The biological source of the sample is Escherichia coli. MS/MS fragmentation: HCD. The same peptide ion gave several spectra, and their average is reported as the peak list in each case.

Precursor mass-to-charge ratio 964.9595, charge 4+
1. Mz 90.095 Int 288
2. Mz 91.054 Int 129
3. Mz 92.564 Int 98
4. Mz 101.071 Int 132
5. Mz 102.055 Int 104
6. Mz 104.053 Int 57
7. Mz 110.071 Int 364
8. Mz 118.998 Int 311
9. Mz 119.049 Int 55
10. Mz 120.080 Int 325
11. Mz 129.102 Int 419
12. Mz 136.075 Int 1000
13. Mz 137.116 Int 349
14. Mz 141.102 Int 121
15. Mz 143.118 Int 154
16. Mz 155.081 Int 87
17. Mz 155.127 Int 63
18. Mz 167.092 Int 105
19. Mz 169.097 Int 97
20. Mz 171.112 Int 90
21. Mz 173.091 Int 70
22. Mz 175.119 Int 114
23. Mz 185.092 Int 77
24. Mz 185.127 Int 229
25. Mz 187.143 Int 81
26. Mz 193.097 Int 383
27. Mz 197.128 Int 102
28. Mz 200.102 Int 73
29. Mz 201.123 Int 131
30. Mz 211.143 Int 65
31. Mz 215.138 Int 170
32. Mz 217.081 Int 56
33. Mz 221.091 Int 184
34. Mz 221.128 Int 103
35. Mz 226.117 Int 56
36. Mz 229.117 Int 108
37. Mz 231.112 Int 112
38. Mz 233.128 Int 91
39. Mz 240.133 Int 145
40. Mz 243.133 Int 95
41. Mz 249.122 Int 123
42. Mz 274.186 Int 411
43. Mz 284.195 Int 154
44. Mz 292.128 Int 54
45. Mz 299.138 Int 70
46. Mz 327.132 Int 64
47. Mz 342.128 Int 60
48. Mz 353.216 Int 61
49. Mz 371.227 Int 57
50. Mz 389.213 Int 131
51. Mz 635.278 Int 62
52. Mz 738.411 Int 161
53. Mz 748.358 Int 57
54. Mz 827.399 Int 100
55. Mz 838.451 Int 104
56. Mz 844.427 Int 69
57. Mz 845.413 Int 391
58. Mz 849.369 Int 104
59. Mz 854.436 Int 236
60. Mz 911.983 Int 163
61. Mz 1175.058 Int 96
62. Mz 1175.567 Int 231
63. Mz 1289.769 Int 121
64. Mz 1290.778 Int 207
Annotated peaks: 175.12 [y1] | 274.19 [y2] | 389.21 [y3] | 748.36 [y6] | 845.41 [y7] | 371.23 [b3] | 827.40 [y7-H2O] | 240.13 [b2-H2O] | 353.22 [b3-H2O] | 342.13 [internal-PDE] | 635.28 [internal-PYLC(+57.02)T] | 101.07 [immonium Q] | 102.06 [immonium E] | 110.07 [immonium H] | 120.08 [immonium F] | 136.08 [immonium Y]
First choice: KEIPDEVHVDPYLC(+57.02)TYYYEINNQKPPFN(+0.98)DVR
Confidence in the match: toss-up, 60%
Not ruled out: anything else (toss-up, 40%)